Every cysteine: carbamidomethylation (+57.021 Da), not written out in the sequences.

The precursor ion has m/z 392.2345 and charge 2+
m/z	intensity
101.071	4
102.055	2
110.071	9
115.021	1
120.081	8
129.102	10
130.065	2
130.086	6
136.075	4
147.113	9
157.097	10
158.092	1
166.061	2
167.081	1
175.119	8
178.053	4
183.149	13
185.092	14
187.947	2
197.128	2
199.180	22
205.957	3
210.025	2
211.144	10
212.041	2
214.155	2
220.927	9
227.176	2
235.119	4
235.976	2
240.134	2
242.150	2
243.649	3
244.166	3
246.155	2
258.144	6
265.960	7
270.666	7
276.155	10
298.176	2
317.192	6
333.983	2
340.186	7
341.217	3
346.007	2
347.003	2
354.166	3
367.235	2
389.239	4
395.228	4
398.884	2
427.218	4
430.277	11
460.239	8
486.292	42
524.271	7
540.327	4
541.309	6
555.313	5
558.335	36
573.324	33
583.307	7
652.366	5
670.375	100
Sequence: LPSPIEK [confident]
PTMs: none; Monoisotopic mass: 782.4538 Da; Share of listed intensity explained: 60%; Bond coverage: 6 of 6; Peptide ends: one end was not made by the enzyme; Residues whose order the peaks leave open: none
Labelled peaks:
101.071	4	unassigned
102.055	2	immonium E
110.071	9	unassigned
115.021	1	unassigned
120.081	8	unassigned
129.102	10	y(1)-H2O
130.065	2	unassigned
130.086	6	y(1)-NH3
136.075	4	unassigned
147.113	9	y(1)
157.097	10	int(PS-CO)
158.092	1	unassigned
166.061	2	unassigned
167.081	1	int(PS-H2O)
175.119	8	unassigned
178.053	4	unassigned
183.149	13	a(2)
185.092	14	int(PS)
187.947	2	unassigned
197.128	2	unassigned
199.180	22	unassigned
205.957	3	unassigned
210.025	2	unassigned
211.144	10	b(2)
212.041	2	unassigned
214.155	2	unassigned
220.927	9	unassigned
227.176	2	unassigned
235.119	4	unassigned
235.976	2	unassigned
240.134	2	unassigned
242.150	2	unassigned
243.649	3	y(4)++
244.166	3	unassigned
246.155	2	unassigned
258.144	6	y(2)-H2O
265.960	7	unassigned
270.666	7	unassigned
276.155	10	y(2)
298.176	2	b(3)
317.192	6	unassigned
333.983	2	unassigned
340.186	7	int(PIE)
341.217	3	unassigned
346.007	2	unassigned
347.003	2	unassigned
354.166	3	unassigned
367.235	2	a(4)
389.239	4	y(3)
395.228	4	b(4)
398.884	2	unassigned
427.218	4	int(SPIE)
430.277	11	unassigned
460.239	8	unassigned
486.292	42	y(4)
524.271	7	int(PSPIE)
540.327	4	unassigned
541.309	6	unassigned
555.313	5	y(5)-H2O
558.335	36	unassigned
573.324	33	y(5)
583.307	7	unassigned
652.366	5	y(6)-H2O
670.375	100	y(6)

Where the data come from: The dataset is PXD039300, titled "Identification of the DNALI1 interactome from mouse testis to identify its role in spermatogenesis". The sample was taken from Mus musculus. Sample details: material: testis; genotype: wild type; treatment: anti-DNALI1 immunoprecipitation; extract: anti-DNALI1 immunoprecipitate; method: Orbitrap Fusion HCD DDA. Proteolytic enzyme: trypsin. The peak lists were processed by MaxQuant, which moves fragments of known charge to their 1+ m/z.